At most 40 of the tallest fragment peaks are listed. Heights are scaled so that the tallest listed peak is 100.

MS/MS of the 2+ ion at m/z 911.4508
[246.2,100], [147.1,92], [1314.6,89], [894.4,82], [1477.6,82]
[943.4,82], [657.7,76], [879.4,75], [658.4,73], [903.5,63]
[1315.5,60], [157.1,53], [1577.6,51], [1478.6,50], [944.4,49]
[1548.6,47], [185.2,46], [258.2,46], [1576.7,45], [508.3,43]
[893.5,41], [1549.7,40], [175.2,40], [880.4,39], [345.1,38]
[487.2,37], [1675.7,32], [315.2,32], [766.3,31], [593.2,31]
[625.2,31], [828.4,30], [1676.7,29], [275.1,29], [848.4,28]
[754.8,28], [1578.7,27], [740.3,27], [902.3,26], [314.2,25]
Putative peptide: ALEQETRDGGQEYVVK (prob. 99%)
Modified residues: none; Molecular formula: C77H124N22O29; Monoisotopic mass: 1820.8905 Da; Share of listed intensity explained: 64%; Bond coverage: 8 of 15; Source protein: Periplakin (PPL, O60437); Organism: Homo sapiens; Order not fixed by the main ion series: A1-L2, Q4-R7, G9-E12
Explained peaks: {"y1": 147.1, "a2": 157.1, "b2": 185.2, "y2": 246.2, "b3": 314.2, "y3": 345.1, "y4": 508.3, "b12^2": 657.7, "y13^2": 754.8, "b7": 828.4, "y8": 879.4, "y8 iso1": 880.4, "precursor-H2O^2": 902.3, "b8": 943.4, "b8 iso1": 944.4, "b12": 1314.6, "b12 iso1": 1315.5, "b13": 1477.6, "b13 iso1": 1478.6, "b14": 1576.7, "b14 iso1": 1577.6, "b15": 1675.7, "b15 iso1": 1676.7}

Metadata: Species sampled: Homo sapiens. ThinPrep cell pellet lysed in RapiGest, sonicated, reduced, alkylated and trypsin-digested; nanoLC on PepMap C18 with 30 min gradient; DDA top-speed HCD on Orbitrap Fusion or Fusion Lumos; Mascot search. Experimental condition: material: cervical cytology cells (ThinPrep liquid-based sample); method: Orbitrap Fusion Lumos, DDA. For digestion, trypsin was used. Low-resolution MS/MS; allow 0.5 m/z on fragment masses.